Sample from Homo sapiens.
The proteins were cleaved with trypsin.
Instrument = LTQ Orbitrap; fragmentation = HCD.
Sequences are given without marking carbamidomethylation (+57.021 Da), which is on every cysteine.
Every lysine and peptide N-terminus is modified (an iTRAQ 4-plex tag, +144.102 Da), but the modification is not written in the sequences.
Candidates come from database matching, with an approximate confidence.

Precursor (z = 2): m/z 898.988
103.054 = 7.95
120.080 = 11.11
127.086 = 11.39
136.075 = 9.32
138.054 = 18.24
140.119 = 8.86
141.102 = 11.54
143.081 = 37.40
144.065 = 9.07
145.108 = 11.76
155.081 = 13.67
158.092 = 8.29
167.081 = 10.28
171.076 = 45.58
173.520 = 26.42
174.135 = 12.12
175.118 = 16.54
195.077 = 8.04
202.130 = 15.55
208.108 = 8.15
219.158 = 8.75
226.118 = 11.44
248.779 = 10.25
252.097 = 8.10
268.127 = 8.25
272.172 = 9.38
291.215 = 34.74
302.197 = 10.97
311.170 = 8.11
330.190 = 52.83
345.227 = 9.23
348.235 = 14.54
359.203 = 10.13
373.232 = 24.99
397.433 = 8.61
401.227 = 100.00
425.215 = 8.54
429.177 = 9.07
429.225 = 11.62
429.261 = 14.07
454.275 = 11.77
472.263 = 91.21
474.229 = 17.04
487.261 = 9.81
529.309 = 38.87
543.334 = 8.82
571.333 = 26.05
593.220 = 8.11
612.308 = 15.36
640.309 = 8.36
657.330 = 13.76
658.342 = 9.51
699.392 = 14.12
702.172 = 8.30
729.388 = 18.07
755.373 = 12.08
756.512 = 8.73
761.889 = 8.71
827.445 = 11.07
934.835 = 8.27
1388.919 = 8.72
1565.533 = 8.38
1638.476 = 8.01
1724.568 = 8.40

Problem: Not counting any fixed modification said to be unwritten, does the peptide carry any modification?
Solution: No, there is none to report.

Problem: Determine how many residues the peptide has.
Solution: Number of residues: 16.

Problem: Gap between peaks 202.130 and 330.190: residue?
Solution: Difference 128.060, in line with glutamine (Q) (residue mass 128.059).

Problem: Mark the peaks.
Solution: [(401.227, "b3"), (472.263, "b4"), (330.190, "b2"), (529.309, "y5"), (143.081, "internal AA"), (571.333, "b5"), (373.232, "a3"), (729.388, "y7"), (175.118, "y1"), (202.130, "b1"), (699.392, "b6"), (174.135, "a1"), (454.275, "y4-H2O"), (145.108, "cleaved tag"), (429.225, "y8²⁺"), (827.445, "b7"), (302.197, "a2"), (359.203, "y3"), (658.342, "y6"), (272.172, "y2"), (543.334, "a5"), (158.092, "y1-NH3")]

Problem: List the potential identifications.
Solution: GQAAVQQLQAEGLSPR, firm

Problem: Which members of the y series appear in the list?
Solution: y1, y2, y3, y5, y6, y7 and y8.

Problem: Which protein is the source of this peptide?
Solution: Carbonyl reductase [NADPH] 1 (CBR1, P16152), residues 43 to 58 (not unique: other genes encoding it, 1).

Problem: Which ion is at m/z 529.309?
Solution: m/z 529.309 is due to y5, that is, the last 5 residues (GLSPR), charge 1+.